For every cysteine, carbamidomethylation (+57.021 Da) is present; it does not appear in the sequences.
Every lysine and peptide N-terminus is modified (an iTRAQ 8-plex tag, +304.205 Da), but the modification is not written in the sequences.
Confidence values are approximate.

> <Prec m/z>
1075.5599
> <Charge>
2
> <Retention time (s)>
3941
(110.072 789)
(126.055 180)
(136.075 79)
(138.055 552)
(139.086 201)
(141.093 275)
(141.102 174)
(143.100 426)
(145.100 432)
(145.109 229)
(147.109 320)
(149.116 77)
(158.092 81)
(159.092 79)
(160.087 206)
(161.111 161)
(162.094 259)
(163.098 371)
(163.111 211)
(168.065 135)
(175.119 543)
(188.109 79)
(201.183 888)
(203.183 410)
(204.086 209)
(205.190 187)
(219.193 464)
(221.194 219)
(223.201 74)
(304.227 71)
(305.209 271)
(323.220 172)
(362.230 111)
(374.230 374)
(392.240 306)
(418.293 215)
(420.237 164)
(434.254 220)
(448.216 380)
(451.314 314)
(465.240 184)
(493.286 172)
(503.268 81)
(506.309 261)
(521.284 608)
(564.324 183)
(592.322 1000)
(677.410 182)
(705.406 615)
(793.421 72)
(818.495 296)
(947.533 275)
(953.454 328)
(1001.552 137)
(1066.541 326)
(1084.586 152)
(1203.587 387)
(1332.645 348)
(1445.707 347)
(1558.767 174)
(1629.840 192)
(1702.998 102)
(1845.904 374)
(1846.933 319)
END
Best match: SEAIIEHLCASEFALR
Certainty: confident, 99%
Modified residues: only the fixed ones
Elemental formula: C87[13C]7H152N25[15N]O29S
Precursor error: -4.3 ppm
Explained intensity: 42%
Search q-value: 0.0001
Protein match: Secreted frizzled-related protein 1 (SFRP1, Q8N474)
Location: 195-210
Protein's organism: Homo sapiens
Neutral mass: 2149.105 Da
Residues the ladder does not order: A10-E12, F13-L15
Marked peaks: y1 175.119, y4 506.309, y7 793.421, y8 953.454, y9 1066.541, y10 1203.587, y11 1332.645, y12 1445.707, y14 1629.840, b1 392.240, b2 521.284, b3 592.322, b4 705.406, b5 818.495, b6 947.533, b7 1084.586, y1-NH3 158.092, b2-H2O 503.268, a2 493.286, a3 564.324, a4 677.410, imm H 110.072

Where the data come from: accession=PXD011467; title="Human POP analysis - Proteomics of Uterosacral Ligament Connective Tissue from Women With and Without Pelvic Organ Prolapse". Origin (species): Homo sapiens. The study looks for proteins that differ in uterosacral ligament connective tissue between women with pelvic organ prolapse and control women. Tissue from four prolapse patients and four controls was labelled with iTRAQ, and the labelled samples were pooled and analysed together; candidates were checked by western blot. Conditions of this sample: material: uterosacral ligament connective tissue. Protein digestion was performed with trypsin. The experiment used Q Exactive as its mass spectrometer.